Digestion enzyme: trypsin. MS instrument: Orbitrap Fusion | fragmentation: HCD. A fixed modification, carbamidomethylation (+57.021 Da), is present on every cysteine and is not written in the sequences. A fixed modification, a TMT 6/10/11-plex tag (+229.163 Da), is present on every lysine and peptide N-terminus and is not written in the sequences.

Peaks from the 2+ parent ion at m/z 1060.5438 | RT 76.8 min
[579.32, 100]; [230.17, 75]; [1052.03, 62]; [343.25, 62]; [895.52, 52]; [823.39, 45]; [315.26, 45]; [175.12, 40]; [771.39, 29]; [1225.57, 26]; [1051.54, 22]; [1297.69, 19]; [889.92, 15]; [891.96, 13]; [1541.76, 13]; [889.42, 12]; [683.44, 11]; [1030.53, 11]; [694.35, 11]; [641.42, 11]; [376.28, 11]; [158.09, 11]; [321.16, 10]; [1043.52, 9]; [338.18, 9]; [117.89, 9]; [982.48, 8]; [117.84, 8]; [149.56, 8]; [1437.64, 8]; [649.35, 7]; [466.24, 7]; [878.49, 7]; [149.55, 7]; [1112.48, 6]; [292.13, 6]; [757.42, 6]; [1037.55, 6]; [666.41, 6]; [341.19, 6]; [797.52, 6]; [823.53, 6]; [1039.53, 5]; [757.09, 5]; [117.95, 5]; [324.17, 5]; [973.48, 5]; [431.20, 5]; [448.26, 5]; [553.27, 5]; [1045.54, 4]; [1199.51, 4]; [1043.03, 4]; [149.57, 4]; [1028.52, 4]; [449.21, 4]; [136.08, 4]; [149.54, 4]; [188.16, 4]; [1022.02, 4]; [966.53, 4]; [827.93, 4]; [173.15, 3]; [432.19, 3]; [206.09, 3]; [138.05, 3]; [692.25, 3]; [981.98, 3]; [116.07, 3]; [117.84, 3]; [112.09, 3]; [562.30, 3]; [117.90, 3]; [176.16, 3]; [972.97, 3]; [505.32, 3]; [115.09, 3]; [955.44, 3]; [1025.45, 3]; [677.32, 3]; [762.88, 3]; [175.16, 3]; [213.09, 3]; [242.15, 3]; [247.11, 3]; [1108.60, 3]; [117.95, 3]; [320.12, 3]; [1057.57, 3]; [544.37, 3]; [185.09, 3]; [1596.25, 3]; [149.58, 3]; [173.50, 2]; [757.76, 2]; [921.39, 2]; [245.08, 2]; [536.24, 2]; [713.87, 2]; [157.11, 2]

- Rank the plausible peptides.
  1. IPSRPDISSDEDIQYR (99%)

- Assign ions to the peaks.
    175.12 y1
  338.18 y2
  466.24 y3
  579.32 y4
  694.35 y5
  823.39 y6
  1025.45 y8
  1112.48 y9
  1225.57 y10
  1437.64 y12
  889.42 y15^2+
  343.25 b1
  683.44 b4
  895.52 b6
  1297.69 b10
  649.35 b10^2+
  713.87 b11^2+
  1541.76 b12
  771.39 b12^2+
  827.93 b13^2+
  891.96 b14^2+
  973.48 b15^2+
  157.11 y1-H2O
  158.09 y1-NH3
  321.16 y2-NH3
  449.21 y3-NH3
  562.30 y4-NH3
  677.32 y5-NH3
  921.39 y7-NH3
  666.41 b4-NH3
  878.49 b6-NH3
  315.26 a1
  1051.54 p-H2O^2+
  1052.03 p-NH3^2+
  185.09 int. PS
  213.09 int. PD
  242.15 int. IQ
  245.08 int. DE
  292.13 int. QY
  341.19 int. PSR
  553.27 int. PSRPD
  112.09 R-NH3 immonium
  136.08 Y immonium
  230.17 tag ion
  889.92 y15^2+ isotope

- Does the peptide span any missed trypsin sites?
  No, none.